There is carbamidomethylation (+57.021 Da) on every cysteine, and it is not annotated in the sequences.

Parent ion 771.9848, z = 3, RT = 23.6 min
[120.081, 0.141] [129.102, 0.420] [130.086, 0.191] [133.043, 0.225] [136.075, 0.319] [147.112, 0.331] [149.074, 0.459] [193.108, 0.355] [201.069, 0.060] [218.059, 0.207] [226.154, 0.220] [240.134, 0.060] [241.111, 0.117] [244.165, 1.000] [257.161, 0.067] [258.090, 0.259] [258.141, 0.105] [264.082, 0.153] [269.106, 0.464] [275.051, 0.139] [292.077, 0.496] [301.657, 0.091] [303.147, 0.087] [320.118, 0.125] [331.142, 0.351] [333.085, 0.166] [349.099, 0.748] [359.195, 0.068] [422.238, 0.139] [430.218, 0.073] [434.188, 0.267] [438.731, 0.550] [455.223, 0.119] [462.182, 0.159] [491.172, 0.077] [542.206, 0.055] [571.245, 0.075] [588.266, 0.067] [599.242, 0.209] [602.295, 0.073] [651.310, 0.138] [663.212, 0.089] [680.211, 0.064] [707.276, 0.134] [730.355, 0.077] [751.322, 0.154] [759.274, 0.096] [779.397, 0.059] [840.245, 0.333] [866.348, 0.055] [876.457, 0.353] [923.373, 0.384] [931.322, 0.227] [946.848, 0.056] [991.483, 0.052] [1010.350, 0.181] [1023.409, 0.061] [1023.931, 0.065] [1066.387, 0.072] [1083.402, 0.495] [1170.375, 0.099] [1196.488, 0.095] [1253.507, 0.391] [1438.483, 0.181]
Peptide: HMCGLCGDYNDDPKNDFQK
Chance of being right: 99%
Modified residues: only the fixed ones | Formula: C95H140N28O34S3 | Theoretical neutral mass: 2312.9249 Da | Share of listed intensity explained: 49% | Backbone bonds with an ion: 10 of 18 | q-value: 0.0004 | Protein: Mucin-2 (Fcgbpl1, E9PVG8) | Position in protein: 967-985 | Precursor neutral mass: 2312.933 Da | Residues whose order the peaks leave open: H1-M2, C3-L5, G7-D8, Y9-D11, N15-D16, F17-Q18
Marked peaks:
mz,ion
147.11,y1
422.24,y3
651.31,y5
779.40,y6
876.46,y7
438.73,y7^2
991.48,y8
1023.41,y17^2
269.11,b2
599.24,b5
759.27,b6
931.32,b8
1438.48,b12
946.85,b16^2
129.10,y1-18
130.09,y1-17
257.16,y2-18
258.14,y2-17
430.22,y7-17^2
241.11,a2
571.25,a5
331.14,int(CGL)
333.09,int(CGD)
349.10,int(MCG)
455.22,int(DPKN)
462.18,int(MCGL)
491.17,int(CGLC)
602.30,int(PKNDF)
730.36,int(PKNDFQ)
120.08,immonium F
133.04,immonium C(cam)
136.08,immonium Y

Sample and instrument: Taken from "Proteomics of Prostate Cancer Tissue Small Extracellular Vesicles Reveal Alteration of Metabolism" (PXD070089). The sample under study is from Mus musculus. Sample conditions: material: prostate tissue small extracellular vesicles; extract: ultracentrifugation with iodixanol density cushion. Peptides were produced with trypsin as the protease. Fragmentation by HCD; spectra measured on Q Exactive HF.